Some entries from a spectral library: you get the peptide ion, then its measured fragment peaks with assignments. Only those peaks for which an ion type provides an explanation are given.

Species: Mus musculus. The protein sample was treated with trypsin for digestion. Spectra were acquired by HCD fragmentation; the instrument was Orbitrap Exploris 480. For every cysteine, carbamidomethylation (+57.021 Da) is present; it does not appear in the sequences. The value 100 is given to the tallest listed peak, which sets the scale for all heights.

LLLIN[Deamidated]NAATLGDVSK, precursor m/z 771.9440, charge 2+
```text
x = 129.102 | height = 4.7 | id = y1-H2O;
x = 199.181 | height = 56.0 | id = a2;
x = 227.176 | height = 95.3 | id = b2;
x = 234.146 | height = 5.5 | id = y2;
x = 340.260 | height = 47.8 | id = b3;
x = 505.261 | height = 10.7 | id = y5;
x = 602.314 | height = 16.0 | id = y12 2+;
x = 618.344 | height = 9.4 | id = y6;
x = 719.392 | height = 14.1 | id = y7;
x = 790.427 | height = 14.4 | id = y8;
x = 861.469 | height = 16.5 | id = y9;
x = 975.513 | height = 10.8 | id = y10;
x = 1072.527 | height = 4.6 | id = y11-H2O;
x = 1073.522 | height = 7.0 | id = y11-NH3;
x = 1090.539 | height = 100.0 | id = y11;
x = 1186.611 | height = 4.4 | id = y12-NH3;
x = 1203.624 | height = 42.6 | id = y12;
x = 1316.712 | height = 19.4 | id = y13
```
Reliability: good
Alternatives: LLLINN[Deamidated]AATLGDVSK [speculative]

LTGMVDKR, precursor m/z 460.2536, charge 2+
```text
x = 175.119 | height = 53.5 | id = y1;
x = 187.144 | height = 40.5 | id = a2;
x = 215.139 | height = 24.5 | id = b2;
x = 244.166 | height = 95.3 | id = a3;
x = 303.214 | height = 64.5 | id = y2;
x = 353.190 | height = 25.0 | id = y6 2+;
x = 403.714 | height = 40.6 | id = y7 2+;
x = 517.314 | height = 15.9 | id = y4;
x = 705.371 | height = 100.0 | id = y6;
x = 806.419 | height = 49.7 | id = y7
```
Reliability: good

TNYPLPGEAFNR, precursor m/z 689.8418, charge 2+
```text
x = 120.081 | height = 9.2 | id = imm F;
x = 136.076 | height = 35.7 | id = imm Y;
x = 175.119 | height = 18.4 | id = y1;
x = 183.150 | height = 15.5 | id = int(PL-CO);
x = 211.144 | height = 12.2 | id = int(PL);
x = 216.098 | height = 99.6 | id = b2;
x = 289.162 | height = 26.6 | id = y2;
x = 379.160 | height = 15.4 | id = b3;
x = 395.695 | height = 18.8 | id = y7 2+;
x = 582.297 | height = 10.9 | id = y10 2+;
x = 773.364 | height = 10.4 | id = y7-NH3;
x = 790.385 | height = 98.4 | id = y7;
x = 1000.522 | height = 100.0 | id = y9;
x = 1163.593 | height = 10.5 | id = y10
```
Reliability: firm

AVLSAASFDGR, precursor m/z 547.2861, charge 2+
```text
x = 143.118 | height = 64.3 | id = a2;
x = 171.113 | height = 61.0 | id = b2;
x = 175.119 | height = 46.9 | id = y1;
x = 232.140 | height = 24.5 | id = y2;
x = 581.268 | height = 30.4 | id = y5;
x = 652.306 | height = 52.3 | id = y6;
x = 723.343 | height = 50.3 | id = y7;
x = 793.350 | height = 54.6 | id = y8-NH3;
x = 810.375 | height = 100.0 | id = y8;
x = 923.458 | height = 65.4 | id = y9
```
Reliability: firm

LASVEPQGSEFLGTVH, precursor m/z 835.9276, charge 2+
```text
x = 110.071 | height = 11.5 | id = imm H;
x = 156.077 | height = 14.6 | id = y1;
x = 157.134 | height = 7.4 | id = a2;
x = 159.112 | height = 10.4 | id = int(SV-CO);
x = 185.128 | height = 17.7 | id = b2;
x = 187.107 | height = 9.5 | id = int(SV);
x = 254.150 | height = 19.8 | id = b3-H2O;
x = 272.161 | height = 19.7 | id = b3;
x = 316.150 | height = 9.8 | id = int(SVE);
x = 353.219 | height = 13.6 | id = b4-H2O;
x = 387.186 | height = 11.0 | id = int(ASVE);
x = 413.213 | height = 11.3 | id = y4;
x = 482.262 | height = 10.1 | id = b5-H2O;
x = 526.300 | height = 7.5 | id = y5;
x = 586.292 | height = 40.3 | id = y11 2+;
x = 673.368 | height = 7.5 | id = y6;
x = 946.469 | height = 21.2 | id = y9;
x = 1153.569 | height = 11.9 | id = y11-H2O;
x = 1171.575 | height = 100.0 | id = y11;
x = 1282.601 | height = 10.7 | id = y12-H2O;
x = 1300.619 | height = 14.6 | id = y12
```
Reliability: firm